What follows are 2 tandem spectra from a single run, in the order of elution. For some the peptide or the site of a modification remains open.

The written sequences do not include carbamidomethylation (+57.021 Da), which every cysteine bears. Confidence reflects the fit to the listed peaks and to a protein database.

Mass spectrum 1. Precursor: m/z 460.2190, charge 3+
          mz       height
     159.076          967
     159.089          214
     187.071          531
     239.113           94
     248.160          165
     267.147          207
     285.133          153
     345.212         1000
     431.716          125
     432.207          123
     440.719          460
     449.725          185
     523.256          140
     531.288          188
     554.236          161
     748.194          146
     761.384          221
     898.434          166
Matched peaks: nothing assigned
Top hit: no confident match
Precursor neutral mass: 1377.635 Da

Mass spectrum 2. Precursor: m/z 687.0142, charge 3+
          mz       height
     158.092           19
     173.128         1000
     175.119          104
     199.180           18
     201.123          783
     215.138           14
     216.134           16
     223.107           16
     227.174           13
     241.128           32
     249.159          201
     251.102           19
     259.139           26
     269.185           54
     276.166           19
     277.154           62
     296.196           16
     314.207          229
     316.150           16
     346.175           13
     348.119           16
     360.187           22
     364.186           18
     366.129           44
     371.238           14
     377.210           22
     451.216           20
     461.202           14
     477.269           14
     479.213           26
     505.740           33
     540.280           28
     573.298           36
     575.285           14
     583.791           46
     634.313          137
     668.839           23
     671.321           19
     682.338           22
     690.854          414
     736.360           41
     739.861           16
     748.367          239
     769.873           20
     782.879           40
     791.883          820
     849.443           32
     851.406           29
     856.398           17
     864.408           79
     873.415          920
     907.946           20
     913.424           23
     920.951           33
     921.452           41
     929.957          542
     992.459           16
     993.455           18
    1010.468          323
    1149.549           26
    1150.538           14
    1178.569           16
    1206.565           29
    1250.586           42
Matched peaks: nothing assigned
Top hit: unidentified
Precursor neutral mass: 2058.021 Da

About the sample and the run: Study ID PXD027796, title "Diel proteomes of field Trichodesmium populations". The sample: organism: Trichodesmium; material: colonies of mixed morphology; setting: open ocean surface, subtropical Atlantic; extract: SDS protein extract, tryptic digest. Proteins were cut into peptides with trypsin. What were the spectra measured on? Q Exactive HF.